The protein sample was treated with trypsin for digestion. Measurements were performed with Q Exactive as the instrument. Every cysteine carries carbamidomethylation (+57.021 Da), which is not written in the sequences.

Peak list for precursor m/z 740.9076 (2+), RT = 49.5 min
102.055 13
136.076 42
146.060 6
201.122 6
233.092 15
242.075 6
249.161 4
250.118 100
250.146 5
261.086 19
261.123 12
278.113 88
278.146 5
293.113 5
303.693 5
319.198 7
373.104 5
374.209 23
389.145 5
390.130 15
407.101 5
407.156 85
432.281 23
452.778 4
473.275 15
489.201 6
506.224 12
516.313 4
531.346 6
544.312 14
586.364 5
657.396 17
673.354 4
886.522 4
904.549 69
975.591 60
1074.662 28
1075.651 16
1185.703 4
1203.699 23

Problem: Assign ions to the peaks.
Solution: 319.198 -> y3 +ATK, 432.281 -> y4 +L, 531.346 -> y5 +V, 904.549 -> y8 +PYL, 452.778 -> y8++, 975.591 -> y9 +A, 1074.662 -> y10 +V, 1203.699 -> y11 +E, 278.113 -> b2 +NY, 407.156 -> b3 +E, 506.224 -> b4 +V, 261.086 -> b2-NH3, 389.145 -> b3-H2O, 390.130 -> b3-NH3, 489.201 -> b4-NH3, 250.118 -> a2, 261.123 -> int. PY, 293.113 -> int. YE, 374.209 -> int. PYL, 473.275 -> int. PYLV, 586.364 -> int. PYLVL, 657.396 -> int. PYLVLA, 102.055 -> E immonium, 136.076 -> Y immonium

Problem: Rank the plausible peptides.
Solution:
- NYEVAPYLVLATK 0.99

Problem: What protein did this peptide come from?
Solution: DNA gyrase subunit A (gyrA, A0A9R0NQ08), residues 615 to 627.

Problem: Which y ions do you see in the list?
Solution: y3, y4, y5, y8, y9, y10 and y11.